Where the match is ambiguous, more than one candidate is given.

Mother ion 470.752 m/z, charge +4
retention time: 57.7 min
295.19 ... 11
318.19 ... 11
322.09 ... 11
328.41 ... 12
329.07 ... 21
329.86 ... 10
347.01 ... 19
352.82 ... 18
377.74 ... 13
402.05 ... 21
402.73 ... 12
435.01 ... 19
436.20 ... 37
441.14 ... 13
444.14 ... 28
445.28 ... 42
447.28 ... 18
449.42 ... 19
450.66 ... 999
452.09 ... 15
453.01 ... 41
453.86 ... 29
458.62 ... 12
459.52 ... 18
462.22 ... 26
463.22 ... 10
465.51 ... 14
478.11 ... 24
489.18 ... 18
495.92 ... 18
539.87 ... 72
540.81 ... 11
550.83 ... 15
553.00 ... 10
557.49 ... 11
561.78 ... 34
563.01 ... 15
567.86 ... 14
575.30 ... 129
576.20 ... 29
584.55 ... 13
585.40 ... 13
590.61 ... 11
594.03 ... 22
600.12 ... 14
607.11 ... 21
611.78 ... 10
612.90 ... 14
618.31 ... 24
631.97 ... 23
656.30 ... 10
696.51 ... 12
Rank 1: (+57.02)-HEGLERDLAALEDKVK (0.50) or H(+57.02)EGLERDLAALEDKVK (0.15) or HE(+57.02)GLERDLAALEDKVK (0.05) or HEGLERD(+57.02)LAALEDKVK (0.05)
Neutral mass: 1878.979 Da
What each peak is, assuming the first: 618.31 y5; 575.30 b10^2; 631.97 b11^2

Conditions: enzyme=trypsin. Fragmentation technique: CID. Fragment m/z values are accurate only to about 0.5.